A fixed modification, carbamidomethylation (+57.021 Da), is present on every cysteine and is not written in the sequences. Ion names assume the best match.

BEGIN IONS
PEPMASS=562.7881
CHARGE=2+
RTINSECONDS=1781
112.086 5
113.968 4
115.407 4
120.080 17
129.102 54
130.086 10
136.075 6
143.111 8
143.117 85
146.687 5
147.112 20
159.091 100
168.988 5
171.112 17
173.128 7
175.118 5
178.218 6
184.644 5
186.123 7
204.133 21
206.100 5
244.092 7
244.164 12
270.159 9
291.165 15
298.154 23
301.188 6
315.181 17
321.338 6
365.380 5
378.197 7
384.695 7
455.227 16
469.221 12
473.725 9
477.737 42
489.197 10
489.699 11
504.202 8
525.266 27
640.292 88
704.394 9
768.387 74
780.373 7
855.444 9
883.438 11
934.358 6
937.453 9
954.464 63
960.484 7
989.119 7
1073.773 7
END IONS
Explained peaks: 147.112 (y1); 204.133 (y2); 291.165 (y3); 378.197 (y4); 525.266 (y5); 640.292 (y6); 768.387 (y7); 384.695 (y7^2); 954.464 (y8); 477.737 (y8^2); 171.112 (b2); 129.102 (y1-H2O); 130.086 (y1-NH3); 186.123 (y2-H2O); 469.221 (y8-NH3^2); 143.117 (a2); 315.181 (int(WK)); 120.080 (immonium F); 159.091 (immonium W)
Matches:
* GIWKDFSSGK (99%)
PTMs: none
Precursor mass error: -4.1 ppm
Organism: Flavobacterium johnsoniae
Neutral mass: 1123.562 Da
Residues the ladder does not order: G1-I2

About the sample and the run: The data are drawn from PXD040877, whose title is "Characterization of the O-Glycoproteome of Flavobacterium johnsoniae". In terms of species, the sample is from Flavobacterium johnsoniae UW101. Experimental condition: strain: UW101; extract: SDS-PAGE gel bands, trypsin digest. For digestion, trypsin was used. Instrument: Orbitrap Fusion Lumos.